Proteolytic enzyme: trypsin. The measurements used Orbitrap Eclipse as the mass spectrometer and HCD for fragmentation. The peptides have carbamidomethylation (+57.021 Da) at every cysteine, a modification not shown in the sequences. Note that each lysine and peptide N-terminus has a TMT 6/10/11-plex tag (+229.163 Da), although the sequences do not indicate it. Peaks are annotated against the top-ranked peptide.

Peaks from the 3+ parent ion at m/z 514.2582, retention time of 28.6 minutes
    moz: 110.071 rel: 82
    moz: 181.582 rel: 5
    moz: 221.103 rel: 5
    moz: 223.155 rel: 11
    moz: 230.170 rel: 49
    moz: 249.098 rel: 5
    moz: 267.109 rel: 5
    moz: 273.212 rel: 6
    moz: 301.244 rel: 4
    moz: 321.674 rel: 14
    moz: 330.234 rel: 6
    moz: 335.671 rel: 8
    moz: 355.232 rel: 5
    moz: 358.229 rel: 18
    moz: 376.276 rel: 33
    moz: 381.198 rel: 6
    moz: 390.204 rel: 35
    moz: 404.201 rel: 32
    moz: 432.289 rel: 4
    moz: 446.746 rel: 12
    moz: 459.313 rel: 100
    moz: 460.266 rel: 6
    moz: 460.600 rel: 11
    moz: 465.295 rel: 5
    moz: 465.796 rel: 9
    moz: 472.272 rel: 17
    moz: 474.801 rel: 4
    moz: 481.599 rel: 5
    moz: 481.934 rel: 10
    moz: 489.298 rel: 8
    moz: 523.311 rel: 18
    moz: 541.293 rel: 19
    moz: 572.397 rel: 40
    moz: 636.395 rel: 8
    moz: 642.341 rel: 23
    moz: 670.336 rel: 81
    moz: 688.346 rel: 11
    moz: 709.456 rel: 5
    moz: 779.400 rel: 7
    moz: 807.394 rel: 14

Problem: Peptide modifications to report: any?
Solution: Yes, list phosphorylation on S3 and oxidation on M7.

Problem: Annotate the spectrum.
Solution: 376.276 y1+ +K, 523.311 y2+ +M[Oxidation], 636.395 y3+ +I, 358.229 b1+ +Q, 472.272 b2+ +N, 459.313 y2-CH4SO+, 572.397 y3-CH4SO+, 709.456 y4-CH4SO+, 541.293 b3-H3PO4+, 670.336 b4-H3PO4+, 807.394 b5-H3PO4+, 404.201 b5-H3PO4++, 330.234 a1+, 481.599 prec-H3PO4+++, 249.098 internal-EH-H2O, 267.109 internal-EH, 110.071 immonium H, 230.170 whole tag

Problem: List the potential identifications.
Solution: QNS[Phospho]EHIM[Oxidation]K
Certainty: confident, 99%
Could also be: -

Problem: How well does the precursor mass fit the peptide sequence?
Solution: Referenced to the computed m/z of 514.2580, the error is +0.4 ppm.

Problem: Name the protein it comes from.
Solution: Replication protein A1, large subunit (PF3D7_0409600, Q9U0J0), residues 288 to 295.

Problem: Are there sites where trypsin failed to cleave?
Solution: No missed cleavages.